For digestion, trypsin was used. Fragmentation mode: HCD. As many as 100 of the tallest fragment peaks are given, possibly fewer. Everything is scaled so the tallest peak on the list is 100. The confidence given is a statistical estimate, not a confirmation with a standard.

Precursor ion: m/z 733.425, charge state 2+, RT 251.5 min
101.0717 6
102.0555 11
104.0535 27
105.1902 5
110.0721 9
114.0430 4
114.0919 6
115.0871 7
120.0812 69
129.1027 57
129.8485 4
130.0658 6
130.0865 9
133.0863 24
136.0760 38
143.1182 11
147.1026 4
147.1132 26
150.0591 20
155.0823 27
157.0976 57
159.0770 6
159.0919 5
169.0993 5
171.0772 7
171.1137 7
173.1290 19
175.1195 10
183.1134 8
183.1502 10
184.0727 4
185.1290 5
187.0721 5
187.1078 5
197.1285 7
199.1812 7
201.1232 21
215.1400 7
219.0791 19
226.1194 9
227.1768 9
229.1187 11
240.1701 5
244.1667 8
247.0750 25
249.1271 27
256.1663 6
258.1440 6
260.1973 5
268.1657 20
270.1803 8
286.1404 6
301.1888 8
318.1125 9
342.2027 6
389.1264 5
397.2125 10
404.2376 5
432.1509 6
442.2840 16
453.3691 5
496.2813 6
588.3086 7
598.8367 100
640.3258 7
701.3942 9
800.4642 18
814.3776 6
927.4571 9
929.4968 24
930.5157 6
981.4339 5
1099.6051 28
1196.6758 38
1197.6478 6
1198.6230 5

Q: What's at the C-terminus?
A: K (lysine).

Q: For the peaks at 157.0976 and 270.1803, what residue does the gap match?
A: It works out to 113.0827, which fits leucine or isoleucine (L/I) (residue mass 113.0841).

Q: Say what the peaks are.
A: 147.1132: y1, 244.1667: y2, 301.1888: y3, 588.3086: y5, 701.3942: y6, 800.4642: y7, 929.4968: y8, 1099.6051: y10, 1196.6758: y11, 598.8367: y11(2+), 157.0976: b1, 270.1803: b2, 130.0865: y1-17, 342.2027: y6-18(2+), 129.1027: a1, 268.1657: internal LPG, 102.0555: immonium E, 159.0919: immonium W

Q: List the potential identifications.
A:
#1 [Carbamyl]-LLPGIEVLWTGPK | almost certain, 99%

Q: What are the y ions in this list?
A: y1, y2, y3, y5, y6, y7, y8, y10 and y11.

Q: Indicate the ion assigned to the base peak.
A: What appears at m/z 598.8367 is y11(2+), namely the last 11 residues (PGIEVLWTGPK), charge 2+.

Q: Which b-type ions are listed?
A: b1 and b2.